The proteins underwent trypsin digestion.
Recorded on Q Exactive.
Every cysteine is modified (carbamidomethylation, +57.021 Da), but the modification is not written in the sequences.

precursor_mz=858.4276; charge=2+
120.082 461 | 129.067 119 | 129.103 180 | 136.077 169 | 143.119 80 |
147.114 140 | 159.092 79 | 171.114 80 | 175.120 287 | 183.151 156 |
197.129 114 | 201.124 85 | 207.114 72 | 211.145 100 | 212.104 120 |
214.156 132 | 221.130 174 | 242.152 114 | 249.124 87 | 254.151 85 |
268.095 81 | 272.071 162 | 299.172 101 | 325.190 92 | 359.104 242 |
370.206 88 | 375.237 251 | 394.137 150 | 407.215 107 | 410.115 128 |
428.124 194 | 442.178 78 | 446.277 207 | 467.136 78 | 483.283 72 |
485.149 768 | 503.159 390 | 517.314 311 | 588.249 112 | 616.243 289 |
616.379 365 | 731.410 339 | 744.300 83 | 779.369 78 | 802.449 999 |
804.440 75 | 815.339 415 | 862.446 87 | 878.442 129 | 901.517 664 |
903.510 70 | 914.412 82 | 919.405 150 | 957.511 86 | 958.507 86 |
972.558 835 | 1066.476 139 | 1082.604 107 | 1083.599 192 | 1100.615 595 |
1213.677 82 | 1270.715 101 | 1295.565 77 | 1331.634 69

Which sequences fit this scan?
(-17.03)-QCSSGLQAVADVAASIR [99%]

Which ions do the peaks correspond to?
143.119 [int. GL-CO], 171.114 [int. GL], 175.120 [y1], 201.124 [int. SI], 214.156 [int. LQ-CO], 242.152 [int. LQ], 272.071 [b2], 299.172 [int. GLQ], 359.104 [b3], 375.237 [y3], 428.124 [b4-H2O], 446.277 [y4], 485.149 [b5-H2O], 503.159 [b5], 517.314 [y5], 588.249 [a6], 616.243 [b6], 616.379 [y6], 731.410 [y7], 744.300 [b7], 802.449 [y8], 815.339 [b8], 901.517 [y9], 914.412 [b9], 972.558 [y10], 1082.604 [y11-H2O], 1083.599 [y11-NH3], 1100.615 [y11], 1270.715 [y13]

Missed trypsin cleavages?
No missed sites.

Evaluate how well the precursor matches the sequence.
Against the calculated m/z of 858.4227, the error is +5.7 ppm.

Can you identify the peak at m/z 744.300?
m/z 744.300 corresponds to b7, i.e. the first 7 residues (QCSSGLQ), charge 1+.